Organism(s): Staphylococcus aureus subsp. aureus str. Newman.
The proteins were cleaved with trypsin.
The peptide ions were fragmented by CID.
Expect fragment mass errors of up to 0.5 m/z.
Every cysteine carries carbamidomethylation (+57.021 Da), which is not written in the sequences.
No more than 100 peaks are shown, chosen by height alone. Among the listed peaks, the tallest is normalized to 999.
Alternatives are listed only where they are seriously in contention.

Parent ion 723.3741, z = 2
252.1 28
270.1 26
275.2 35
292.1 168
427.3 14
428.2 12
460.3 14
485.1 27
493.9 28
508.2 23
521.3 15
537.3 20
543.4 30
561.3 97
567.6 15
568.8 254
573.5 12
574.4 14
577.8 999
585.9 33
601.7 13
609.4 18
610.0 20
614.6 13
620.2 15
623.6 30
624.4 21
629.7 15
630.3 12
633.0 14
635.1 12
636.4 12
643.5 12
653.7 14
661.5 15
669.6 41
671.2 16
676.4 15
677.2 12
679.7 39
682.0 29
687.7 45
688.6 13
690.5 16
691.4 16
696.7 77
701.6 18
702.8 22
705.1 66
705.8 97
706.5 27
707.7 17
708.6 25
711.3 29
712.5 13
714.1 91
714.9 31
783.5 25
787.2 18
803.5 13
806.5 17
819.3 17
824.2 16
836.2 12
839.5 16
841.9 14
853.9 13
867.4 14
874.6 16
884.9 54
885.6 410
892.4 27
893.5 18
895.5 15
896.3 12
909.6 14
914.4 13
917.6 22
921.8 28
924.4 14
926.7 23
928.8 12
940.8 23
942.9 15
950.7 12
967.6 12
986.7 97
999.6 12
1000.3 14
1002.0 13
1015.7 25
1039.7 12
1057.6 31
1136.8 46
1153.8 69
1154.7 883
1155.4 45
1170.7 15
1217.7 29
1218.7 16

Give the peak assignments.
275.2 b2-NH3, 292.1 b2, 493.9 y9++, 543.4 b5-H2O, 561.3 b5, 568.8 y11-H2O++, 577.8 y11++, 714.1 parent-H2O++, 885.6 y8, 986.7 y9, 1057.6 y10, 1136.8 y11-H2O, 1154.7 y11

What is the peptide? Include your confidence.
YQPATPTFLNAGR(+10.01), probability 99%